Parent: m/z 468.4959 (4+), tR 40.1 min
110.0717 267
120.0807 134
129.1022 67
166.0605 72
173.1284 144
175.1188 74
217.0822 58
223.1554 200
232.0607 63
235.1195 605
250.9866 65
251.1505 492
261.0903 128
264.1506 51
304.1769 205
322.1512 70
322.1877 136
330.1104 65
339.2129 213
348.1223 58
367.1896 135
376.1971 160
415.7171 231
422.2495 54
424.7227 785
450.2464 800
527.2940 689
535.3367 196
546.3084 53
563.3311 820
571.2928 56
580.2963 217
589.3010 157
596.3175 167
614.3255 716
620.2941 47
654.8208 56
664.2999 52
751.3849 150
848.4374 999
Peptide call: HLAQLMESIPHSPGPTR
Estimated confidence: 0.99
Mods: none; Chemical formula: C81H131N25O24S; Mass error: +1.4 ppm; Share of listed intensity explained: 91%; Cleavages seen: 10 of 16; Organism: Homo sapiens; Observed mass: 1869.954 Da
Annotated peaks:
110.07 Imm-H
175.12 y1
217.08 int. ES
223.16 a2
235.12 int. PH
251.15 b2
261.09 int. ME
264.15 y5(2+)
304.18 b3-H2O
322.15 int. PHS
322.19 b3
330.11 int. MES-H2O
348.12 int. MES
367.19 y7-H2O(2+)
376.20 y7(2+)
415.72 y8-H2O(2+)
422.25 a4
424.72 y8(2+)
450.25 b4
527.29 y5
535.34 a5
546.31 b5-NH3
563.33 b5
580.30 y11-H2O(2+)
589.30 y11(2+)
596.32 y6-H2O
614.33 y6
654.82 y12(2+)
751.38 y7
848.44 y8

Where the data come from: In terms of species, the sample is from Homo sapiens. Digestion: trypsin. How were the ions fragmented? By HCD.